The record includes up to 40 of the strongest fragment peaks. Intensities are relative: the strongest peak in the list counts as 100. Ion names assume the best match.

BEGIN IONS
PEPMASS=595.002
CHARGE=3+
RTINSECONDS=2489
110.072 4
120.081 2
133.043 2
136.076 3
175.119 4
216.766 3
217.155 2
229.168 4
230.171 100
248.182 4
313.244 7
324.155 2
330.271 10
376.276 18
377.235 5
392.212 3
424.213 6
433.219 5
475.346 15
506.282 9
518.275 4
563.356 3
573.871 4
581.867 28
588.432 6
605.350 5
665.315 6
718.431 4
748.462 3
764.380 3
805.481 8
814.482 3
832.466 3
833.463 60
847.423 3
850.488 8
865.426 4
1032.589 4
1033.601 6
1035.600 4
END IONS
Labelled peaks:
376.276: y1 +K(+229.16)
475.346: y2 +V
588.432: y3 +L
748.462: y4 +C(+57.02)
805.481: y5 +G
518.275: b3 +(+229.16)-SNS
665.315: b4 +M(+15.99)
764.380: b5 +V
865.426: b6 +T
847.423: b6-H2O
133.043: Imm-C(cam)
230.171: whole tag
Best hit: (+229.16)-SNSM(+15.99)VTLGC(+57.02)LVK(+229.16)
Posterior probability: 0.99
Modifications: a TMT 6/10/11-plex tag on the N-terminus, oxidation on M4, carbamidomethylation on C9 and a TMT 6/10/11-plex tag on K12
Calculated mass: 1781.9785 Da
Share of listed intensity explained: 45%
Bonds covered: 9 of 11
Precursor neutral mass: 1781.984 Da
Order not fixed by the main ion series: S1-S3

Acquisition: Organism: Rattus norvegicus. Sample conditions: material: adenohypophysis; multiplexed conditions: negative control and GnRH (gonadorelin) treated. Cleavage enzyme: trypsin. Instrument used: Q Exactive HF. Fragmentation used: HCD.